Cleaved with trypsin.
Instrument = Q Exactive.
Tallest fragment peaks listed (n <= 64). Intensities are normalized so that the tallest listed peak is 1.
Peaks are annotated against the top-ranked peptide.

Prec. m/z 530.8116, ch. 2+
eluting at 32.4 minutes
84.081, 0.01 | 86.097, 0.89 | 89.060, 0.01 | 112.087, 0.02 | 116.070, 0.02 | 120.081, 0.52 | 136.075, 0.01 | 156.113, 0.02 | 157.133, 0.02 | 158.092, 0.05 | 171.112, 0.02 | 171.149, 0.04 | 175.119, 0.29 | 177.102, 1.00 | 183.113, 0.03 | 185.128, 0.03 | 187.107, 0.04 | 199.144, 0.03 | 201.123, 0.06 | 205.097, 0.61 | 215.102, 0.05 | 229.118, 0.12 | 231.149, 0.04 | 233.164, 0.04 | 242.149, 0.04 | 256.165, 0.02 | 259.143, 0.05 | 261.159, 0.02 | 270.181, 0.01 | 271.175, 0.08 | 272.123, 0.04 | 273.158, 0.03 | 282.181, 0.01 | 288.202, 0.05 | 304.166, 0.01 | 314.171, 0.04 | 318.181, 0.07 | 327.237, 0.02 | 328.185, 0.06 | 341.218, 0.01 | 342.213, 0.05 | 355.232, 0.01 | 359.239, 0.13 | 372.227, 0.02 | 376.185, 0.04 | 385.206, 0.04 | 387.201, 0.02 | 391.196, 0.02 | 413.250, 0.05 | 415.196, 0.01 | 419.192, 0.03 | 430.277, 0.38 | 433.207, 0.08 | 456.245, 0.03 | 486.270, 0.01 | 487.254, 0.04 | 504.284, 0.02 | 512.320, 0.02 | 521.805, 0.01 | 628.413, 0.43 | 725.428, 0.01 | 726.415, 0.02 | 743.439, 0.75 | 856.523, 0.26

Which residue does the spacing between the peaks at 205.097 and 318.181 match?
The two peaks differ by 113.084; this matches leucine or isoleucine (L/I), residue mass 113.084.

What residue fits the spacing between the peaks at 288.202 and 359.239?
gap=71.037; residue=alanine (A); residue mass=71.037

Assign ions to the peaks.
175.119: y1 +R
288.202: y2 +L
359.239: y3 +A
430.277: y4 +A
628.413: y6 +VV
743.439: y7 +D
372.227: y7^2+
856.523: y8 +L
205.097: b2 +GF
318.181: b3 +L
433.207: b4 +D
158.092: y1-17
271.175: y2-17
342.213: y3-17
413.250: y4-17
512.320: y5-17
725.428: y7-18
726.415: y7-17
415.196: b4-18
177.102: a2
521.805: prec-18^2+
157.133: internal AL-28
171.112: internal VA
171.149: internal VV-28
185.128: internal AL
187.107: internal DV-28
199.144: internal VV
201.123: internal LD-28
215.102: internal DV
229.118: internal LD
233.164: internal FL-28
242.149: internal VAA
256.165: internal AAL
261.159: internal FL
270.181: internal VVA
314.171: internal DVV
328.185: internal LDV
341.218: internal VVAA
355.232: internal VAAL
376.185: internal FLD
385.206: internal DVVA
86.097: imm(L/I)
112.087: imm(R-17)
120.081: imm(F)

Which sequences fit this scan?
GFLDVVAALR
Conf.: 99%